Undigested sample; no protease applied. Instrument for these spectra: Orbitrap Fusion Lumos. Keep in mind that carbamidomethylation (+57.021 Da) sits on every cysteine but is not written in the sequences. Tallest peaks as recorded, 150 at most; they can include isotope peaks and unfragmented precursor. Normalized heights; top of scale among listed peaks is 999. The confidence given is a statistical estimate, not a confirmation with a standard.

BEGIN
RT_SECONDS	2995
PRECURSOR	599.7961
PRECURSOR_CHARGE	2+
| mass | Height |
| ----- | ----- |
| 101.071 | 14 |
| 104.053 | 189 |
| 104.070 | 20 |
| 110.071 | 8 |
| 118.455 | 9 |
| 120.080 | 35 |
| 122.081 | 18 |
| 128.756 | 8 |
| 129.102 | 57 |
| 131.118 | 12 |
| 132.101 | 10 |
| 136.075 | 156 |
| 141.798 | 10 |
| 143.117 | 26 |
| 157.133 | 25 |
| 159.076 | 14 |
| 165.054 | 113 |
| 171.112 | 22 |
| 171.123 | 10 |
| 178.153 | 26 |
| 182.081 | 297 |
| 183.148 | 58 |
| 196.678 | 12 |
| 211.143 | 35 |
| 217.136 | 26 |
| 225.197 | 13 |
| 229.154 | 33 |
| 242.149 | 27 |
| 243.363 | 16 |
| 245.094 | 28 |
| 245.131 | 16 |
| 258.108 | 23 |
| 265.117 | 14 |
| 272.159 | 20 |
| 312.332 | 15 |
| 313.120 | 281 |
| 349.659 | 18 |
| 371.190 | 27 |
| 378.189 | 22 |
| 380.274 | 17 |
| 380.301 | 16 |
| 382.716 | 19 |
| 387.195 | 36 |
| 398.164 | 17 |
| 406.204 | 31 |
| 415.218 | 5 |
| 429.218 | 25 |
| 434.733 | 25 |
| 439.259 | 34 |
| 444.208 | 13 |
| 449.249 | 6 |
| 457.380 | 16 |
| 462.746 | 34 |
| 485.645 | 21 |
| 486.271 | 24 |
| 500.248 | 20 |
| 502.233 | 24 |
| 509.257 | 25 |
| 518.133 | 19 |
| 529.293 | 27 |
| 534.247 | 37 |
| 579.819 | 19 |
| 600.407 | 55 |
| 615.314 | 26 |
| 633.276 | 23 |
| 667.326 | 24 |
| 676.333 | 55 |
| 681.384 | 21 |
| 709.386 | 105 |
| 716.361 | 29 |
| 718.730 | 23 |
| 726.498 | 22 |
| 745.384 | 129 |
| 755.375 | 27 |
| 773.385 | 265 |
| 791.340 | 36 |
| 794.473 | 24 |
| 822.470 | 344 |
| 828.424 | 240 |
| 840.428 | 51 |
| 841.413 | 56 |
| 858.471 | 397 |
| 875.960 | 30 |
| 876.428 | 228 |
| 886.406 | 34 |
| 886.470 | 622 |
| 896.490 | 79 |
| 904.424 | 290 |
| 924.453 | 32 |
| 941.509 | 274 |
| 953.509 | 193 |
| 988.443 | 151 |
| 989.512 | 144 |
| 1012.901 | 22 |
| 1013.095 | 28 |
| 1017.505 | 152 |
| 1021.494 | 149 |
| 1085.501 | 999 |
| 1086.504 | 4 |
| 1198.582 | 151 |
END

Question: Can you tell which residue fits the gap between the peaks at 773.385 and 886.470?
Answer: Gap 113.085: leucine or isoleucine (L/I), residue mass 113.084.

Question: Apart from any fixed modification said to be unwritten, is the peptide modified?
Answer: Yes, the peptide is modified: oxidation on M3.

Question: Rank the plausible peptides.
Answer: LPM[Oxidation]KETGLMY, very strong

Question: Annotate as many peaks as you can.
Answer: 104.053 (M immonium), 136.075 (Y immonium), 143.117 (internal GL-CO), 159.076 (internal TG), 171.112 (internal GL), 182.081 (y1), 183.148 (a2), 211.143 (b2), 217.136 (internal LM-CO), 245.094 (internal PM[Oxidation]), 245.131 (internal LM), 272.159 (internal TGL), 313.120 (y2), 378.189 (b7-H2O^2+), 387.195 (b7^2+), 434.733 (b8-H2O^2+), 486.271 (b4), 500.248 (b9-H2O^2+), 502.233 (internal PM[Oxidation]KE), 509.257 (b9^2+), 534.247 (y9-H2O^2+), 615.314 (b5), 709.386 (b7-CH4SO), 716.361 (b6), 745.384 (a7), 755.375 (b7-H2O), 773.385 (b7), 822.470 (b8-CH4SO), 841.413 (y7), 858.471 (a8), 886.470 (b8), 953.509 (b9-CH4SO), 988.443 (y8), 989.512 (a9), 1017.505 (b9), 1021.494 (y9-CH4SO), 1085.501 (y9), 1086.504 (y9 iso1), 1198.582 (precursor)

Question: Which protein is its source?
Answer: DNA-dependent protein kinase catalytic subunit (PRKDC, P78527, Homo sapiens), residues 3972 to 3981.

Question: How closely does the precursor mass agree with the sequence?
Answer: The mass error is +0.2 ppm, as the calculated m/z is 599.7960.

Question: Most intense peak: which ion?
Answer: m/z 1085.501 is y9: the last 9 residues (PMKETGLMY), charge 1+.

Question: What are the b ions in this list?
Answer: b2, b4, b5, b6, b7, b8 and b9.